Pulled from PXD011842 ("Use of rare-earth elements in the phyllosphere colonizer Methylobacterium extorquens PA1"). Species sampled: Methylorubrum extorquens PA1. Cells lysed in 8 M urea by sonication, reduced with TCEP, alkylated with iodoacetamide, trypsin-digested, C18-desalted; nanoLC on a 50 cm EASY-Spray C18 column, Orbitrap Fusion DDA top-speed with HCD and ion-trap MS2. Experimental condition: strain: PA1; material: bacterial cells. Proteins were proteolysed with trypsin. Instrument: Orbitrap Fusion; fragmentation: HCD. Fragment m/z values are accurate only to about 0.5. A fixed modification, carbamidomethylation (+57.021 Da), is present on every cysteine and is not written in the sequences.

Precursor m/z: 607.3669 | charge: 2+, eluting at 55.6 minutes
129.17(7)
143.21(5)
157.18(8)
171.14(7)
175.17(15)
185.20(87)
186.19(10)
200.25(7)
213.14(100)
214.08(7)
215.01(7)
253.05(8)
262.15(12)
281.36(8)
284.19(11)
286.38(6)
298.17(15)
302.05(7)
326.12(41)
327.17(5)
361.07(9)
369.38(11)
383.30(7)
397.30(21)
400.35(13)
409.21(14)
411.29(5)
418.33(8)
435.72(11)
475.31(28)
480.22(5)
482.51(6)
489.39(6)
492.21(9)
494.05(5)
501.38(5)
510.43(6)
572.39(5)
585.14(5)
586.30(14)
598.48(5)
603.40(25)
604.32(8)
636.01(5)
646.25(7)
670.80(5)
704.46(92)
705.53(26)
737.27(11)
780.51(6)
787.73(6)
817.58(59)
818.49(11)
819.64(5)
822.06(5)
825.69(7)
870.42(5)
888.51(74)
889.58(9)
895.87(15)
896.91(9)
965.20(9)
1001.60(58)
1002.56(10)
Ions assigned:
175.17 y1 +R
262.15 y2 +S
418.33 y4 +GV
475.31 y5 +G
603.40 y6 +Q
704.46 y7 +T
817.58 y8 +L
409.21 y8(2+)
888.51 y9 +A
1001.60 y10 +L
501.38 y10(2+)
213.14 b2 +VL
326.12 b3 +L
397.30 b4 +A
510.43 b5 +L
157.18 y1-18
586.30 y6-17
870.42 y9-18
435.72 y9-18(2+)
185.20 a2
298.17 a3
369.38 a4
482.51 a5
400.35 y4-18 or y8-18(2+)
598.48 parent-18(2+)
604.32 y6+i
705.53 y7+i
818.49 y8+i
889.58 y9+i
1002.56 y10+i
Hits: {"VLLALTQGGVSR": "very strong, 99%"}
Modified residues: none; Precursor mass error: +0.2 ppm; Matched intensity: 77%; Bond coverage: 9 of 11; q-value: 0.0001; Observed mass: 1212.719 Da; Residues whose order the peaks leave open: V1-L2, G9-V10